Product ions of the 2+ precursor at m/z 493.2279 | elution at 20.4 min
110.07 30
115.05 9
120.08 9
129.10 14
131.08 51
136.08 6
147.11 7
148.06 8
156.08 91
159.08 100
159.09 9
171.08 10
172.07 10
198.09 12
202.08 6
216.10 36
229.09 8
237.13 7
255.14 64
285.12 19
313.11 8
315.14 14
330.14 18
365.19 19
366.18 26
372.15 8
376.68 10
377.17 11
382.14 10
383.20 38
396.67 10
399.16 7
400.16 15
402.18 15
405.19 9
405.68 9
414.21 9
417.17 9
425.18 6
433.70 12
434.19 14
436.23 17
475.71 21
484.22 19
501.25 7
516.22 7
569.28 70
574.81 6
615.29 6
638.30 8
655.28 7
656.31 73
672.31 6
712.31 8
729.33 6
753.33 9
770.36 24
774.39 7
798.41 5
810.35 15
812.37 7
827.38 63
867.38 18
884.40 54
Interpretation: TGGNSWQVH (99%)
PTMs: none
Chemical formula: C42H60N14O14
Mass error: -0.1 ppm
Explained intensity: 83%
Cleavages seen: 8 of 8
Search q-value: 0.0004
Precursor neutral mass: 984.441 Da
Specificity: one end was not made by the enzyme
Fragment ions: imm H 110.07, internal GG 115.05, a2 131.08, y1 156.08, b2 159.08, imm W 159.09, internal GN 172.07, b3-H2O 198.09, internal NS 202.08, b3 216.10, internal GGN 229.09, y2-H2O 237.13, y2 255.14, b4-NH3 313.11, internal WQ 315.14, b4 330.14, y3-H2O 365.19, y3-NH3 366.18, y6-H2O^2+ 376.68, y6-NH3^2+ 377.17, y3 383.20, b5-H2O 399.16, internal SWQ 402.18, y7-H2O^2+ 405.19, y7-NH3^2+ 405.68, internal WQV 414.21, b5 417.17, y8-H2O^2+ 433.70, y8-NH3^2+ 434.19, precursor-H2O^2+ 484.22, internal SWQV 501.25, internal NSWQ 516.22, y4 569.28, y5-H2O 638.30, y5 656.31, y6-NH3 753.33, y6 770.36, y7-NH3 810.35, b8-H2O 812.37, y7 827.38, y8-NH3 867.38, y8 884.40

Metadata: Sample conditions: run type: standard; material: synthetic tryptic peptide pool. Instrument = Orbitrap Fusion ETD; fragmentation = HCD. The peptides are synthetic standards.